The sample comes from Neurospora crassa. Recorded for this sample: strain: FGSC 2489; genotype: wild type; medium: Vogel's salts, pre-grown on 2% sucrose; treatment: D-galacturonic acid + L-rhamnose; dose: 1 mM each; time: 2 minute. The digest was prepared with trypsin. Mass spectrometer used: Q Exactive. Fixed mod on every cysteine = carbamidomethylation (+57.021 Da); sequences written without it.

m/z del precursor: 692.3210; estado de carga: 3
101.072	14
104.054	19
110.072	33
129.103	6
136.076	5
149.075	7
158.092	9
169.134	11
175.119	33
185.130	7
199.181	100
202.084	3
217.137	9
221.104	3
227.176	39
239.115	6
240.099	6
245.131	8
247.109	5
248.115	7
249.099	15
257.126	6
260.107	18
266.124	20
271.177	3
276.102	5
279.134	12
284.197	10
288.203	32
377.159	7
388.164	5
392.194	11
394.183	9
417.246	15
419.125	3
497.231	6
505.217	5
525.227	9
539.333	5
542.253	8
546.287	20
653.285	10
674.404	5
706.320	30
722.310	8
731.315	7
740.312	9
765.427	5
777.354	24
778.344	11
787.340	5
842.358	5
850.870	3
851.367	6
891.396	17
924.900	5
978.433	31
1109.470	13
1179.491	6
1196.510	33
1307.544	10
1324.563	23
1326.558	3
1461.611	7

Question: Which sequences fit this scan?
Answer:
1. ILMQQHQSMSNACEELR 0.99

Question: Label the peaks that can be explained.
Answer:
199.181,a2
227.176,b2
1196.510,y10
175.119,y1
110.072,imm H
288.203,y2
978.433,y8
706.320,y5
777.354,y6
1324.563,y11
546.287,y4
266.124,int. QH
104.054,imm M
260.107,int. MQ
891.396,y7
417.246,y3
101.072,imm Q
1109.470,y9
1307.544,y11-NH3
394.183,int. QQH
525.227,int. MQQH
217.137,int. LM-CO
158.092,y1-NH3
722.310,y12-H2O²⁺
245.131,int. LM
1461.611,y12
731.315,y12²⁺
1179.491,y10-NH3
257.126,int. QQ
388.164,int. MQQ
924.900,y15²⁺
271.177,y2-NH3
202.084,int. SN
850.870,y14-NH3²⁺
419.125,int. CEE

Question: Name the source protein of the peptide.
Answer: Large ribosomal subunit protein mL40 (mrpl28, V5IQE0), residues 133 to 149.